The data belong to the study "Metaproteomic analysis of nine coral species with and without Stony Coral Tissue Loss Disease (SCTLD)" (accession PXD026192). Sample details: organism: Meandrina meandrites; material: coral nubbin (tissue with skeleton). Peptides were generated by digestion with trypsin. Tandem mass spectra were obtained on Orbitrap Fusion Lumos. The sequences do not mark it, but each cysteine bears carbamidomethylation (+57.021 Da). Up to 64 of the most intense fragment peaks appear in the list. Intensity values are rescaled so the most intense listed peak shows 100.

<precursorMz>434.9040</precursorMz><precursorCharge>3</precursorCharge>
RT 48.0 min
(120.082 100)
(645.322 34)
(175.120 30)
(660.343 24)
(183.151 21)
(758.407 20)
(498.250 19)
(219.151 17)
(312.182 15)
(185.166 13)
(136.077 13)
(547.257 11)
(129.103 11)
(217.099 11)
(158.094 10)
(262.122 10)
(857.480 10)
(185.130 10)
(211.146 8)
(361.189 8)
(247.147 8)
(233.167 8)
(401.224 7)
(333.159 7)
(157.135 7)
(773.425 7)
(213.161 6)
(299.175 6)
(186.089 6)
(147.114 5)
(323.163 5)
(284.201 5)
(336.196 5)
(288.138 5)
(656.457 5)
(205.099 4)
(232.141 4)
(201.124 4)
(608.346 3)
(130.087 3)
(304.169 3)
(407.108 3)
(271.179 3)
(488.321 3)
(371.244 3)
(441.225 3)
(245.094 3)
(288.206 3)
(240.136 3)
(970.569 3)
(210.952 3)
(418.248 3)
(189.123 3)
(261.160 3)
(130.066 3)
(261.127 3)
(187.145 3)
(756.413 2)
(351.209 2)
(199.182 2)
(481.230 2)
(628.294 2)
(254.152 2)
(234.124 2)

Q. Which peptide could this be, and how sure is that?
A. {"FNALVIFGEHR": "99%"}

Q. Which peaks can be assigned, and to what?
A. 175.120 = y1, 312.182 = y2, 441.225 = y3, 498.250 = y4, 645.322 = y5, 323.163 = y5++, 758.407 = y6, 857.480 = y7, 970.569 = y8, 262.122 = b2, 333.159 = b3, 158.094 = y1-NH3, 481.230 = y4-NH3, 628.294 = y5-NH3, 245.094 = b2-NH3, 234.124 = a2, 157.135 = internal AL-CO, 185.130 = internal AL, 185.166 = internal LV-CO, 186.089 = internal NA, 205.099 = internal FG, 213.161 = internal LV, 284.201 = internal ALV, 299.175 = internal NAL, 120.082 = imm. F

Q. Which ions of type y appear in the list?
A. y1, y2, y3, y4, y5, y6, y7 and y8.